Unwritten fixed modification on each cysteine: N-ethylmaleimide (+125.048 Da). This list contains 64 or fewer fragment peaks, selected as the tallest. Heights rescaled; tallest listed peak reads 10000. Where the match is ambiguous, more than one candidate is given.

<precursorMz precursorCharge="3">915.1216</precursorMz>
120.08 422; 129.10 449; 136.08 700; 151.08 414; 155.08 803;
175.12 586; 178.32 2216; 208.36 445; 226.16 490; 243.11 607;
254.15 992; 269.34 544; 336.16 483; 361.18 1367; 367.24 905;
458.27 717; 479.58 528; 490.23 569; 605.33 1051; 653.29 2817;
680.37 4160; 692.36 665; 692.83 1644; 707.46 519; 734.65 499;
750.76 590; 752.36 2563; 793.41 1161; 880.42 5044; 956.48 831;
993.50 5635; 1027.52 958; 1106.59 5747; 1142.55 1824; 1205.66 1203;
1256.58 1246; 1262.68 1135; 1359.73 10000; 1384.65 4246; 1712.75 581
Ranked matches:
1. KSEIFSTYADNQPGVLIQVYEGER - 99%
Modified residues: none | Chemical formula: C122H187N31O41 | Calculated monoisotopic mass: 2742.3501 Da | Matched intensity: 89% | Bond coverage: 19 of 23 | Measured neutral mass: 2742.343 Da | Order taken from the database: K1-I4, G22-E23
Explained peaks:
120.08 422 = imm F; 129.10 449 = ?; 136.08 700 = imm Y; 151.08 414 = ?; 155.08 803 = internal PG;
175.12 586 = y1; 178.32 2216 = ?; 208.36 445 = ?; 226.16 490 = ?; 243.11 607 = internal NQ;
254.15 992 = internal PGV; 269.34 544 = ?; 336.16 483 = internal FST; 361.18 1367 = y3; 367.24 905 = internal PGVL;
458.27 717 = b4; 479.58 528 = ?; 490.23 569 = y4; 605.33 1051 = b5; 653.29 2817 = y5;
680.37 4160 = y12 2+; 692.36 665 = b6; 692.83 1644 = b12 2+; 707.46 519 = ?; 734.65 499 = ?;
750.76 590 = ?; 752.36 2563 = y6; 793.41 1161 = b7; 880.42 5044 = y7; 956.48 831 = b8;
993.50 5635 = y8; 1027.52 958 = b9; 1106.59 5747 = y9; 1142.55 1824 = b10; 1205.66 1203 = y10;
1256.58 1246 = b11; 1262.68 1135 = y11; 1359.73 10000 = y12; 1384.65 4246 = b12; 1712.75 581 = ?

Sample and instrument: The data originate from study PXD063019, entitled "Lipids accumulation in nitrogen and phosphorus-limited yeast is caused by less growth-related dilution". Species in the dataset: Yarrowia lipolytica and Rhodotorula toruloides. The sample: strain: IFO0880; material: cells; method: label-free data-dependent acquisition, Orbitrap Fusion Lumos. Digest: trypsin. Fragmentation was done with HCD.